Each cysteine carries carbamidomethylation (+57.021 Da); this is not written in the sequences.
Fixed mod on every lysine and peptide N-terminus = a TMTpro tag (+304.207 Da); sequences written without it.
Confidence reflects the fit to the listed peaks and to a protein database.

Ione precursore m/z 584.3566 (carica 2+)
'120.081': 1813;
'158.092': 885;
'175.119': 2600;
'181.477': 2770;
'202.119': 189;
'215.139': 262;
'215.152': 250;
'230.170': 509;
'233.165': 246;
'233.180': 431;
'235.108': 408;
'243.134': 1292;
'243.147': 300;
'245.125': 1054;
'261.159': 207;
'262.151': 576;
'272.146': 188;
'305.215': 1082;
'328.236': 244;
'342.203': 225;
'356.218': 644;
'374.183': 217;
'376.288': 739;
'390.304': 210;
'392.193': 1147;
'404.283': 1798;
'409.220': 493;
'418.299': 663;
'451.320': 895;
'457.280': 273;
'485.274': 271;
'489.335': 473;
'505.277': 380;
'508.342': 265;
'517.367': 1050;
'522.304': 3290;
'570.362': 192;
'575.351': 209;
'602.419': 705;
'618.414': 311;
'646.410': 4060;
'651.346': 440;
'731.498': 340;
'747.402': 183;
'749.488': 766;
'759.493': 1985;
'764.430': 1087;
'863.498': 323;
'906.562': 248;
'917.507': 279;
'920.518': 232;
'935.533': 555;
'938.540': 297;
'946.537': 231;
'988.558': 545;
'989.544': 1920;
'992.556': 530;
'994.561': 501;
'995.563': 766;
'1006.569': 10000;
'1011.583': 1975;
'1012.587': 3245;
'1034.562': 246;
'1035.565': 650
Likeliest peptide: VLELFSR
Confidence: 99%
Error: +0.2 ppm
Matched intensity: 43%
Bonds covered: 6 of 6
Protein's organism: Mus musculus
Precursor neutral mass: 1166.699 Da
Assigned peaks: 175.12: y(1), 262.15: y(2), 409.22: y(3), 522.30: y(4), 651.35: y(5), 764.43: y(6), 404.28: b(1), 517.37: b(2), 646.41: b(3), 759.49: b(4), 906.56: b(5), 158.09: y(1)-NH3, 245.13: y(2)-NH3, 392.19: y(3)-NH3, 505.28: y(4)-NH3, 747.40: y(6)-NH3, 376.29: a(1), 618.41: a(3), 731.50: a(4), 575.35: p-H2O++, 356.22: int. LEL, 120.08: imm F, 305.22: cleaved tag

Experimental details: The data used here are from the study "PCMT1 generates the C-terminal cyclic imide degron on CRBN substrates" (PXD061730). The study covers Homo sapiens and Mus musculus. Recorded for this sample: run type: fraction series; material: hippocampus; tmt channels: wild type and Crbn knockout mice (4 each); fraction: 7. Enzyme used for proteolysis: trypsin. Precursors were fragmented using HCD; instrument: Orbitrap Eclipse.